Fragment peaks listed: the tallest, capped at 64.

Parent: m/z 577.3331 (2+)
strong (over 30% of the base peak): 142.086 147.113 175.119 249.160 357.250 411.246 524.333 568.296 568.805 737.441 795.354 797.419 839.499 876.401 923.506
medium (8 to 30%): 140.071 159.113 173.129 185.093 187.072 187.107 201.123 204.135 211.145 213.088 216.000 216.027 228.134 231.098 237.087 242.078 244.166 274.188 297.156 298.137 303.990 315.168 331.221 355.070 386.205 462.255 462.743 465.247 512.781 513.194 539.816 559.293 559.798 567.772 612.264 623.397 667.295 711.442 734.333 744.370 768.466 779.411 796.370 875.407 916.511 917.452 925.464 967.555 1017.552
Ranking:
1) K(+58.01)QAGPASVPLK - 0.75
2) another sequence or form - 0.25
Measured neutral mass: 1152.652 Da
Peak annotations: 147.113: y1; 159.113: a1; 297.156: b2-H2O; 298.137: b2-NH3; 315.168: b2; 357.250: y3; 386.205: b3; 411.246: y9-H2O++; 711.442: y7; 768.466: y8; 779.411: b8-H2O; 797.419: b8; 839.499: y9; 967.555: y10

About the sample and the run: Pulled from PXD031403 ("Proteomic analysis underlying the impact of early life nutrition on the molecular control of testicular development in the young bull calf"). Organism(s): Bos taurus. Protease used: trypsin. Tandem mass spectra were obtained on Q Exactive by means of HCD fragmentation.